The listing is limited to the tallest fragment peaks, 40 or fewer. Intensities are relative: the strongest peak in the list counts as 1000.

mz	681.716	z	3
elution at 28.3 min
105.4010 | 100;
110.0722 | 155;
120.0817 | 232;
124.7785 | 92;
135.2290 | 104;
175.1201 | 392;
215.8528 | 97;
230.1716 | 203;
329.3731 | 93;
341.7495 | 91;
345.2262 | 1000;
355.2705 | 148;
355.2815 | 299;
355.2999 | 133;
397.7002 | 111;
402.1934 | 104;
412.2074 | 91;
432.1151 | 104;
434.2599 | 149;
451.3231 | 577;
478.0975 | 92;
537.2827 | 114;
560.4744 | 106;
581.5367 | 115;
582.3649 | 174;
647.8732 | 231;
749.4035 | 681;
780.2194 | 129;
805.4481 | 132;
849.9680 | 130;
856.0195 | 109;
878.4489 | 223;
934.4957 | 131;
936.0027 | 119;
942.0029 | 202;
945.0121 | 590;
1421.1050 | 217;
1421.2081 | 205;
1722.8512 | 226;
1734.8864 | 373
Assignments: 175.1201 = y1+; 345.2262 = y3+; 434.2599 = b1+; 647.8732 = y9++; 749.4035 = b4+; 805.4481 = y12++; 849.9680 = b10++; 878.4489 = b5+
Top hit: [+304.2071]-ESLDEVSK[+304.2071]SDLGR
ID confidence: 90%
Modifications: a TMTpro tag on the N-terminus and a TMTpro tag on K8 | Monoisotopic mass: 2042.1141 Da | Share of listed intensity explained: 34% | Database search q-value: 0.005 | From protein: Mitochondrial import inner membrane translocase subunit TIM44 (Timm44, O35857) | Protein positions: 131-143 | Protein's organism: Mus musculus

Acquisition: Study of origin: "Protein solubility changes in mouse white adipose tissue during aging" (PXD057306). The sample analysed here came from Mus musculus. The sample: run type: fraction series; material: white adipose tissue; fraction: basic pH reverse phase fraction 19. Proteolytic enzyme: trypsin. Setup: Q Exactive HF, HCD.